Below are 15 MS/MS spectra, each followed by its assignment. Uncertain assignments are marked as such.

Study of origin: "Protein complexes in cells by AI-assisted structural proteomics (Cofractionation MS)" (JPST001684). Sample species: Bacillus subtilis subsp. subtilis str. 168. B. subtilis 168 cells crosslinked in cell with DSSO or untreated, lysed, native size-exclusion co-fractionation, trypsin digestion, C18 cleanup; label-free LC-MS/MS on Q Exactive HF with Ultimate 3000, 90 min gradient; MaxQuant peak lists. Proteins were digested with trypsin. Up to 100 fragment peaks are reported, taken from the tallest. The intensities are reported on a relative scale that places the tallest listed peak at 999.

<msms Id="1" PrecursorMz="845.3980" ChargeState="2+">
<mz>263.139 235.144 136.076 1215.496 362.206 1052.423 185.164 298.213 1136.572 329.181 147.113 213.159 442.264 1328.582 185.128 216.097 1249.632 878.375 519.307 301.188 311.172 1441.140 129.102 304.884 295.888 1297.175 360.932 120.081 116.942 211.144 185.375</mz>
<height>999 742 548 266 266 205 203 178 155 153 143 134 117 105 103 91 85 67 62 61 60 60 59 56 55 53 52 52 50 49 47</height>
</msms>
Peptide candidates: {"YVVLYC[+71.0371]DMDQIEK": "probable"}
Protein match: UPF0298 protein YlbG (ylbG, O34658) | Protein positions: 36-48
Assigned peaks:
263.139  b2
235.144  a2
136.076  imm. Y
1215.496  y9
362.206  b3
1052.423  y8
185.164  int VL-CO
147.113  y1
213.159  int VL
1328.582  y10
878.375  y7
129.102  y1-H2O

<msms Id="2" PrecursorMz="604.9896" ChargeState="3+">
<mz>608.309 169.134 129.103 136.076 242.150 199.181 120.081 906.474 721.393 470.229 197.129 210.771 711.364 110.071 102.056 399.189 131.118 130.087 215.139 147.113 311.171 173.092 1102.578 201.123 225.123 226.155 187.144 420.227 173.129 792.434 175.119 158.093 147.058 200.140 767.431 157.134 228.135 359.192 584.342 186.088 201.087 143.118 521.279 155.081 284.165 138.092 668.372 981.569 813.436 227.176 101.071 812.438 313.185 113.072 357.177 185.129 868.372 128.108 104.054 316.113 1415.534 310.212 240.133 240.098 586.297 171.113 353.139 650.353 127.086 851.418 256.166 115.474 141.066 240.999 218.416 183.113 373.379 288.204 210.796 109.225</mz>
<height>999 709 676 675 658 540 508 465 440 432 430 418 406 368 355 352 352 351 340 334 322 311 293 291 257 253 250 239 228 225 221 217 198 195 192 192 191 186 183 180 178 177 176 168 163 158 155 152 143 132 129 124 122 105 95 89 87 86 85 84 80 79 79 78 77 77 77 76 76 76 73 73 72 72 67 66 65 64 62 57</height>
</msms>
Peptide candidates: {"IQPVSDAPVNAISTC[+71.0371]VK": "probable"}
Protein match: Putative formate dehydrogenase YrhE (yrhE, Q795Y4) | Protein positions: 291-307
Assigned peaks:
608.309  y5
129.103  y1-H2O
242.150  b2
906.474  y8
721.393  y6
470.229  int PVSDA
711.364  b7
399.189  int PVSD
130.087  y1-NH3
147.113  y1
311.171  int PVN
1102.578  y10
225.123  b2-NH3
420.227  y3
792.434  y7
521.279  y4
101.071  imm. Q

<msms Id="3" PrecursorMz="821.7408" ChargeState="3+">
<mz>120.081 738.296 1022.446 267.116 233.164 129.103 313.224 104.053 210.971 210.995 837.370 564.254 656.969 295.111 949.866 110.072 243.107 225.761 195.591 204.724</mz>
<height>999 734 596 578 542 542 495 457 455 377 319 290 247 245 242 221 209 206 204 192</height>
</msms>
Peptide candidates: {"KAIPGALNGVMFNQGQVC[+71.0371]C[+71.0371]AGSR": "uncertain"}
Assigned peaks:
120.081  imm. F
738.296  y6
1022.446  y9
313.224  b3
104.053  imm. M
837.370  y7
564.254  y5
243.107  int NQ

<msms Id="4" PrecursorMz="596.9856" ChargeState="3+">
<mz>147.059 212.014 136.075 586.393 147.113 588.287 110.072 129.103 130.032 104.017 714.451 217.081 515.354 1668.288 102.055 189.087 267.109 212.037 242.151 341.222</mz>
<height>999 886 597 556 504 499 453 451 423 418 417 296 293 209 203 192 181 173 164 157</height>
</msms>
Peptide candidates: {"EHIHAIEAC[+71.0371]GAAGLVVK": "probable"}
Protein match: Pyridoxal 5'-phosphate synthase subunit PdxT (pdxT, P37528) | Protein positions: 15-31
Assigned peaks:
586.393  y6
147.113  y1
588.287  b5
110.072  imm. H
129.103  y1-H2O
714.451  y8
515.354  y5
102.055  a1
267.109  b2
242.151  int AGL

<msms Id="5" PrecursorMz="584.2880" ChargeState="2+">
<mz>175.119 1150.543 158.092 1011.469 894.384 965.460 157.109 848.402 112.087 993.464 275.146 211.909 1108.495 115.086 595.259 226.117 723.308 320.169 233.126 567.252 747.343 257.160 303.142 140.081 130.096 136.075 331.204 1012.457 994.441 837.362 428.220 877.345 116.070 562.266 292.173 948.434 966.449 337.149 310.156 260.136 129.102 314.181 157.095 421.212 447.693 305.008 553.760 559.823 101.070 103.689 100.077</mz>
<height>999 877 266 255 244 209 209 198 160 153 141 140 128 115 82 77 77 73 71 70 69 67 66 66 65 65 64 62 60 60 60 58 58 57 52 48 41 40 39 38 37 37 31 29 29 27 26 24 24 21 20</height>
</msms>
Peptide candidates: {"RYTC[+71.0371]QNGVR": "probable"}
Protein match: Uncharacterized zinc protease YmxG (ymxG, Q04805) | Protein positions: 4-12
Assigned peaks:
175.119  y1
158.092  y1-NH3
1011.469  y8
894.384  b7
965.460  a8
157.109  y1-H2O
848.402  y7
112.087  imm. R-NH3
993.464  b8
595.259  b4
723.308  b5
320.169  b2
747.343  y6
257.160  y2-NH3
303.142  b2-NH3
136.075  imm. Y
331.204  y3
994.441  y8-NH3
837.362  b6
428.220  y4-NH3
877.345  b7-NH3
292.173  a2
129.102  int GV-CO
314.181  y3-NH3
157.095  int GV
421.212  b3
447.693  b7++
101.070  imm. Q

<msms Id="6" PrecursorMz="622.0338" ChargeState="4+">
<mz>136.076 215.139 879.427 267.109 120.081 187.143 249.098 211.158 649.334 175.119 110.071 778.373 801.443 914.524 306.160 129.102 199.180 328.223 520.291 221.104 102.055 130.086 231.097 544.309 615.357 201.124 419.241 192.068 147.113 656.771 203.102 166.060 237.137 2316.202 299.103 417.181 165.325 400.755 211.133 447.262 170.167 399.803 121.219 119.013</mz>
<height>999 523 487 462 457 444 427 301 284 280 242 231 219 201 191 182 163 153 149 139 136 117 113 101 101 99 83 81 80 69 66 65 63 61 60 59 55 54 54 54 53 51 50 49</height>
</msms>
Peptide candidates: {"EHPARDM(+15.99)QDSFYITEETLMR": "probable"}
PTMs: oxidation on M7 | Protein match: Phenylalanine--tRNA ligase alpha subunit (pheS, P17921) | Protein positions: 149-168
Assigned peaks:
136.076  imm. Y
215.139  int IT
879.427  y7
267.109  b2
120.081  imm. F
187.143  int IT-CO
249.098  b2-H2O
649.334  y5
175.119  y1
110.071  imm. H
778.373  y6
306.160  y2
520.291  y4
102.055  a1
231.097  int TE
419.241  y3
656.771  b11-H2O++
203.102  int TE-CO

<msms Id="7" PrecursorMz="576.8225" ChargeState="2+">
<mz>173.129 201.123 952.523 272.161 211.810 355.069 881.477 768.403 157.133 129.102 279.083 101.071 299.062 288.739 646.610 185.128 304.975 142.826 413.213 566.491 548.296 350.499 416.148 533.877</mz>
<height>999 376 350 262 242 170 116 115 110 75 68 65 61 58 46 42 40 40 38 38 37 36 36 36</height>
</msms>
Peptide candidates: {"TVALVQQHEK": "probable"}
PTMs: none | Protein match: UPF0342 protein YheA (yheA, O07542) | Protein positions: 73-82
Assigned peaks:
173.129  a2
201.123  b2
952.523  y8
272.161  b3
881.477  y7
768.403  y6
157.133  int AL-CO
129.102  y1-H2O
101.071  imm. Q
185.128  int AL
413.213  y3

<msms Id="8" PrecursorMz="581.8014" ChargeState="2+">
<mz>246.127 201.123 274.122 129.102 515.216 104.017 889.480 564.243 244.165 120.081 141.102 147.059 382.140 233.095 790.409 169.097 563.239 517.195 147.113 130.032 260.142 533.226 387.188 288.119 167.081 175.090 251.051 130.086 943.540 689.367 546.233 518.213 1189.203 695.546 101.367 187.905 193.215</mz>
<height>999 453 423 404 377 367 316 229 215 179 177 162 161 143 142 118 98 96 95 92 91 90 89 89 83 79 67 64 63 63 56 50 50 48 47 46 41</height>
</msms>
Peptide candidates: {"C[+71.0371]VVTGEMKPK": "probable"}
Protein match: Uncharacterized protein YlxR (ylxR, P32728) | Protein positions: 12-21
Assigned peaks:
246.127  a2
274.122  b2
129.102  y1-H2O
889.480  y8
244.165  y2
147.059  a1
790.409  y7
147.113  y1
387.188  int VTGE
288.119  int TGE
130.086  y1-NH3
689.367  y6

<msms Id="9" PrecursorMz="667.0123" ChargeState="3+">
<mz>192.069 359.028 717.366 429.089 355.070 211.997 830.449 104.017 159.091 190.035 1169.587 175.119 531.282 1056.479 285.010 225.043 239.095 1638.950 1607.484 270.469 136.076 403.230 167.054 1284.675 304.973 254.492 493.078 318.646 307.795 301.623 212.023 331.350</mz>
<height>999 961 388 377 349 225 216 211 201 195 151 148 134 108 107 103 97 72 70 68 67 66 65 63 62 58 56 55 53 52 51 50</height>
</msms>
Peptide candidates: {"RLPDQESTELIWQIDR": "probable"}
PTMs: none | Protein match: RsbT co-antagonist protein RsbRA (rsbRA, P42409) | Protein positions: 103-118
Assigned peaks:
717.366  y5
830.449  y6
159.091  imm. W
1169.587  b10
175.119  y1
531.282  y4
1056.479  b9
403.230  y3

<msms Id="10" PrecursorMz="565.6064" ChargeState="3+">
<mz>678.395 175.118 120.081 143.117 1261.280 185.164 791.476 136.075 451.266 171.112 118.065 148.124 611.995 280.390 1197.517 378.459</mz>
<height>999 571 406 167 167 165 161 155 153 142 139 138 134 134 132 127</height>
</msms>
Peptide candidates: {"VAGDEMDDAIINYIR": "probable"}
PTMs: none | Protein match: Cell shape-determining protein MreB (mreB, Q01465) | Protein positions: 182-196
Assigned peaks:
678.395  y5
175.118  y1
143.117  a2
791.476  y6
136.075  imm. Y
451.266  y3
171.112  b2

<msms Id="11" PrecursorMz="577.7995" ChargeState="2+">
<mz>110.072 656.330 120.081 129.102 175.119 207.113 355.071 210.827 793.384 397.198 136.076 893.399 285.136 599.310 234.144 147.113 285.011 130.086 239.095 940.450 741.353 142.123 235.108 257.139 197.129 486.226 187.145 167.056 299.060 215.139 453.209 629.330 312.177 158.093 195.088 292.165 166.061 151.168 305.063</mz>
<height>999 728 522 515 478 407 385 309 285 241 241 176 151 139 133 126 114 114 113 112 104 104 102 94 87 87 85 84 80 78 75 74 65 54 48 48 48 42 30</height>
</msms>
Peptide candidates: {"LTFHGIC[+71.0371]HR": "probable"}
Protein match: Ferric uptake regulation protein (fur, P54574) | Protein positions: 134-142
Assigned peaks:
110.072  imm. H
656.330  y5
120.081  imm. F
175.119  y1
793.384  y6
397.198  y6++
285.136  int FH
599.310  y4
940.450  y7
257.139  int FH-CO
197.129  b2-H2O
486.226  y3
187.145  a2
215.139  b2
312.177  y2
158.093  y1-NH3
195.088  int HG

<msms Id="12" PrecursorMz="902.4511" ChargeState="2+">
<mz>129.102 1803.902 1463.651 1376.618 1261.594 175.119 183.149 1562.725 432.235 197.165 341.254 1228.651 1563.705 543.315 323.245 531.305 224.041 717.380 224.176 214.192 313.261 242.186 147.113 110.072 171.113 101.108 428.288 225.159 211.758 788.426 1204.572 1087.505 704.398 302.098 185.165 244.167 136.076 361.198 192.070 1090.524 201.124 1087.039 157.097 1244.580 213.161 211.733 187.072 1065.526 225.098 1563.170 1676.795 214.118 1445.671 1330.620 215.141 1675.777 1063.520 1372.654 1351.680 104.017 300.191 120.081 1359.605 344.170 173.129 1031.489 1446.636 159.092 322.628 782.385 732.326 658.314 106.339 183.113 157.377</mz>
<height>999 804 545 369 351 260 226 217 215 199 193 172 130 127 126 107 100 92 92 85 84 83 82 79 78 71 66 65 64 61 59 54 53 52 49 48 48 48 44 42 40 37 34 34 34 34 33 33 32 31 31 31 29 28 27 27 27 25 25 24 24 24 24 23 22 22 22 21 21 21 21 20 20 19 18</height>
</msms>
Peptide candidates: {"KIVSDGNGMNAWVAWR": "secure"}
PTMs: none | Protein match: Lysozyme C (LYZ, P00698) | Protein positions: 115-130
Assigned peaks:
1803.902  prec
1463.651  y13
1376.618  y12
1261.594  y11
175.119  y1
1562.725  y14
432.235  y3
341.254  b3
543.315  b5
323.245  b3-H2O
531.305  y4
717.380  y5
224.176  b2-H2O
214.192  a2
313.261  a3
242.186  b2
171.113  int VA
101.108  a1
428.288  b4
225.159  b2-NH3
788.426  y6
1204.572  y10
1087.505  b11
185.165  int IV-CO
361.198  y2
1090.524  y9
1244.580  y11-NH3
213.161  int IV
1676.795  y15 isotope
1675.777  y15
1372.654  b13
300.191  int IVS
1359.605  y12-NH3
344.170  y2-NH3
1446.636  y13-NH3
159.092  imm. W
732.326  y13++

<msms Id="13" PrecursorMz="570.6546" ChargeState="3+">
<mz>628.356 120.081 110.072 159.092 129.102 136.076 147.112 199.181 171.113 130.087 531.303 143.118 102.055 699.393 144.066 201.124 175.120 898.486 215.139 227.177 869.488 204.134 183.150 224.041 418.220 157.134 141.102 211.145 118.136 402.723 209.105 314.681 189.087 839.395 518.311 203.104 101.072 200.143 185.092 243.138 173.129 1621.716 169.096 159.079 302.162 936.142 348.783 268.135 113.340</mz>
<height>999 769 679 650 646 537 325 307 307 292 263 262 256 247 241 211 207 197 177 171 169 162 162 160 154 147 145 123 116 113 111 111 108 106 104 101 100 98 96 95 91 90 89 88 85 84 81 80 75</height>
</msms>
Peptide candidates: {"GKNEILWGIAPIGWR": "secure"}
PTMs: none | Protein match: Inosose dehydratase (iolE, P42416) | Protein positions: 2-16
Assigned peaks:
628.356  y5
159.092  imm. W
531.303  y4
102.055  imm. E
699.393  y6
175.120  y1
898.486  b8
418.220  y3
314.681  y5++
169.096  b2-NH3

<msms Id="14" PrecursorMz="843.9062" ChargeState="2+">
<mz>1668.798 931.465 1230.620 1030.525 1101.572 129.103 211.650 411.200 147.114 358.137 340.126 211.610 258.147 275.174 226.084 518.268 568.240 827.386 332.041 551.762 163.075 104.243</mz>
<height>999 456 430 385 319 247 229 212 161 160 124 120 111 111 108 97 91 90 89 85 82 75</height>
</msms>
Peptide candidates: {"ENGGVEAVEQRNEQK": "secure"}
PTMs: none | Protein match: Phosphoserine aminotransferase (serC, P80862) | Protein positions: 254-268
Assigned peaks:
931.465  y7
1230.620  y10
1030.525  y8
1101.572  y9
129.103  y1-H2O
147.114  y1
358.137  b4
340.126  b4-H2O
258.147  y2-NH3
275.174  y2
226.084  b2-H2O
568.240  b6-H2O

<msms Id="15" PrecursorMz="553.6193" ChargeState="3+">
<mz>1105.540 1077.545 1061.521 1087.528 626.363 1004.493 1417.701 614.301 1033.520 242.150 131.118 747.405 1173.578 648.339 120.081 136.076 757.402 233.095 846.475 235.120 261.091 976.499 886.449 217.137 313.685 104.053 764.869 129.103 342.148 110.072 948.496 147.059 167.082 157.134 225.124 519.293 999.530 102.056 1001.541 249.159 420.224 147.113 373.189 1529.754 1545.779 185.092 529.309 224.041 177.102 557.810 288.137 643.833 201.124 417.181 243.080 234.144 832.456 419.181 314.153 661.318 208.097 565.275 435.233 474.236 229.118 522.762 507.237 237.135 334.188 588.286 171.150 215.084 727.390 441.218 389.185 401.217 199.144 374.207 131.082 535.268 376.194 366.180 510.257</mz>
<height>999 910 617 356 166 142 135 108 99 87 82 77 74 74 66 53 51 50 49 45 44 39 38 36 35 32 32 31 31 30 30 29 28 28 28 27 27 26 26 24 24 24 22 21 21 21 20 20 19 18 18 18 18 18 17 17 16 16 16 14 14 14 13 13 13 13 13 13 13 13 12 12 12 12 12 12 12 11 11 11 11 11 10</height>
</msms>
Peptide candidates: {"LQMIC[+71.0371]LEMPPREK": "probable"}
Protein match: Uncharacterized protein YpfA (ypfA, P38491) | Protein positions: 81-93
Assigned peaks:
626.363  y5
1417.701  y11
242.150  b2
1173.578  y9
757.402  y6
886.449  y7
313.685  y5++
104.053  imm. M
764.869  y12-NH3++
129.103  y1-H2O
225.124  b2-NH3
999.530  y8
102.056  imm. E
147.113  y1
373.189  b3
529.309  y4
643.833  y10++